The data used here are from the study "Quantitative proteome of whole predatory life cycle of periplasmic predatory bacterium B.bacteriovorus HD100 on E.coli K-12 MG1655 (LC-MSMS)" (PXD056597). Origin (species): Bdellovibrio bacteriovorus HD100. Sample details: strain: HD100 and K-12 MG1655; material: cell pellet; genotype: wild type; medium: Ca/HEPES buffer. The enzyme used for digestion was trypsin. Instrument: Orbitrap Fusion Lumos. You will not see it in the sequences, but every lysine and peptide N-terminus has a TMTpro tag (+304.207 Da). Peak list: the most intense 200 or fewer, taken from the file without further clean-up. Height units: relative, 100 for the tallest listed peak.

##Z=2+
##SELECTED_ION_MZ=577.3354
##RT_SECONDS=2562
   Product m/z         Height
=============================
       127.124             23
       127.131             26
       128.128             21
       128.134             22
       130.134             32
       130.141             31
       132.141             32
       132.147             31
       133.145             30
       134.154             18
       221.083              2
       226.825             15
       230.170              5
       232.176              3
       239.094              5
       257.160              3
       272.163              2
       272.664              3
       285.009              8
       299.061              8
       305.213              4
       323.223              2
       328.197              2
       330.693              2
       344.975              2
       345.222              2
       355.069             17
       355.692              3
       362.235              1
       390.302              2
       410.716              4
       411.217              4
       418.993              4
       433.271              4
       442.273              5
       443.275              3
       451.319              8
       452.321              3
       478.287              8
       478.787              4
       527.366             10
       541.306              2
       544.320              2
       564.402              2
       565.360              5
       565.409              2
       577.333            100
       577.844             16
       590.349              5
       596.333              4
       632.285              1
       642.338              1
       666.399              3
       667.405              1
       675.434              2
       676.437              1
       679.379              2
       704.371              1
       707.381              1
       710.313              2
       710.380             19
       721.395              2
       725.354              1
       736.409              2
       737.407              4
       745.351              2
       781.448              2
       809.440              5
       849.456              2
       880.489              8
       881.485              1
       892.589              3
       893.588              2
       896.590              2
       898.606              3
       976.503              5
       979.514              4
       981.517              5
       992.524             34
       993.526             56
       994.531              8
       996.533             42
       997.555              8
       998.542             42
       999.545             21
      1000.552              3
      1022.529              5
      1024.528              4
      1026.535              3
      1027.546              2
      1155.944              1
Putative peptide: GAYNVAVR (prob. 90%)
Mods: only the fixed ones | Explained intensity: 49% | Cleavages seen: 6 of 7 | Source protein: FecR protein domain-containing protein (Bd1740, Q6MM97) | Taxon: Bdellovibrio bacteriovorus | Residues whose order the peaks leave open: V7-R8
Fragment annotation: 345.222 (y3+), 721.395 (y6+), 362.235 (b1+), 433.271 (b2+), 596.333 (b3+), 710.380 (b4+), 809.440 (b5+), 880.489 (b6+), 257.160 (y2-NH3+), 328.197 (y3-NH3+), 541.306 (y5-NH3+), 704.371 (y6-NH3+), 781.448 (a5+), 577.333 (precursor++), 305.213 (intact tag), 127.124 (reporter ion), 127.131 (reporter ion), 128.128 (reporter ion), 128.134 (reporter ion), 130.134 (reporter ion), 130.141 (reporter ion), 132.141 (reporter ion), 132.147 (reporter ion), 133.145 (reporter ion), 134.154 (reporter ion), 881.485 (b6+ 13C)